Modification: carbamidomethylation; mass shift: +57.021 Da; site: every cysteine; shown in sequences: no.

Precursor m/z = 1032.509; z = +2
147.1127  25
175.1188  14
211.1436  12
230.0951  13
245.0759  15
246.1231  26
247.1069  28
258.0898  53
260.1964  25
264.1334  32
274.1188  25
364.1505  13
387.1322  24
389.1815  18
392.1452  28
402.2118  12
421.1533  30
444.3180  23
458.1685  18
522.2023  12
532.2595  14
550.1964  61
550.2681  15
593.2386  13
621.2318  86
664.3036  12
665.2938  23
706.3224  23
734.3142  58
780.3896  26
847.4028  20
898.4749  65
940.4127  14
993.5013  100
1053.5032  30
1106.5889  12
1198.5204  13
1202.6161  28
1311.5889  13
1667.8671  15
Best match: QYKFDEFLPCYEAILK
Probability: 0.90
Mods: only the fixed ones; Chemical formula: C98H142N20O27S; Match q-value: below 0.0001; Precursor neutral mass: 2063.003 Da; Order not fixed by the main ion series: Q1-F7, P9-E12, A13-I14
Peaks accounted for: 993.5013 y8 | 621.2318 internal-PCYEA | 550.1964 internal-PCYE | 734.3142 internal-PCYEAI | 264.1334 a2 | 421.1533 internal-PCY | 1053.5032 b8-H2O | 392.1452 internal-FDE | 147.1127 y1 | 274.1188 b2-H2O | 260.1964 y2 | 665.2938 b5-NH3 | 444.3180 y4 | 550.2681 b4-NH3 | 940.4127 b7-H2O | 364.1505 internal-YEA | 664.3036 b5-H2O | 402.2118 b3-H2O | 1106.5889 y9

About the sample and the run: The sample was prepared from Schistosoma mansoni. Sample details: material: male head; time: adult, 45 days after mouse infection; sex: male. The digestion used trypsin.